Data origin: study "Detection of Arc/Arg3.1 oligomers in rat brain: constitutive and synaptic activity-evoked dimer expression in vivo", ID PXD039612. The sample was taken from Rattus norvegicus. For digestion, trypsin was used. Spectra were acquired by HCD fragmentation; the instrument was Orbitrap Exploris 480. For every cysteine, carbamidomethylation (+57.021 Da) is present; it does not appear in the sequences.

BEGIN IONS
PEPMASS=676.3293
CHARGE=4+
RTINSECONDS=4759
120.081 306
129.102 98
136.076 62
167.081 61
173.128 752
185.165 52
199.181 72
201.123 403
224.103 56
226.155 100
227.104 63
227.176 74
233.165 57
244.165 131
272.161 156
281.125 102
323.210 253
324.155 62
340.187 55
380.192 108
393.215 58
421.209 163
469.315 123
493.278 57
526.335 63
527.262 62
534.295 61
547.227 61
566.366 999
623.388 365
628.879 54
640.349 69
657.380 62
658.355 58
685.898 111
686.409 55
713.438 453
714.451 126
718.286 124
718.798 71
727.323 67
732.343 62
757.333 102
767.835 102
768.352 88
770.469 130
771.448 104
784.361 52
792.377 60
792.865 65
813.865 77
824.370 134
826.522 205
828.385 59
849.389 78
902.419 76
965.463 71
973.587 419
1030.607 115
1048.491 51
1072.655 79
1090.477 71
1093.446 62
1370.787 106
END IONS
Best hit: ILEDLDSLGVLVCYM(ox)HNQNHSTK - strong, 90%
Modifications: oxidation on M15
Molecular formula: C115H184N32O39S2
Calculated mass: 2701.2840 Da
Precursor error: +1.5 ppm
Share of listed intensity explained: 11%
Cleavages seen: 7 of 22
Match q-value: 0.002
Source protein: Acyl-CoA thioesterase 9 (Acot9, F7ETS0)
Order not fixed by the main ion series: E3-L8, G9-V10, C13-M15, N17-K23
Peaks accounted for: [(828.385, "y7"), (965.463, "y8"), (718.286, "y11++"), (767.835, "y12++"), (824.370, "y13++"), (902.419, "y15++"), (227.176, "b2"), (129.102, "y1-H2O"), (1048.491, "y9-CH4SO"), (792.377, "y13-CH4SO++"), (199.181, "a2"), (136.076, "imm Y")]